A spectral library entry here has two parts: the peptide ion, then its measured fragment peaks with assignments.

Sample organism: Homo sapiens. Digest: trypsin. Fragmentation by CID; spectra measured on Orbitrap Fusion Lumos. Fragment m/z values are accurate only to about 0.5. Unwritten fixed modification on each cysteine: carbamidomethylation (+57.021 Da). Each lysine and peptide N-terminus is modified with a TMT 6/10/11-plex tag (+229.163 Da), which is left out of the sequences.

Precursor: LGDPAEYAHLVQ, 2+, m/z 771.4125
376.25	3	?
400.32	2	b2
488.39	2	?
496.31	4	y4
515.36	35	b3
554.05	2	?
578.36	8	?
591.73	2	?
592.36	64	b9^2
617.40	8	?
618.58	11	?
634.91	6	?
648.93	95	b10^2
669.31	2	?
683.26	3	?
684.44	9	?
692.24	8	?
698.43	100	b11^2
699.15	4	?
707.43	12	?
727.69	11	?
730.45	3	y6
739.51	4	?
745.52	3	?
750.46	2	?
753.47	5	?
754.95	4	?
756.36	2	?
762.70	10	prec-H2O^2
782.47	3	?
784.28	5	?
812.51	8	b6
858.53	2	?
881.50	6	?
975.63	6	b7
1027.58	22	y9
1046.58	24	b8
1077.89	4	?
1142.62	3	y10
1183.67	5	b9
Assignment confidence: 0.99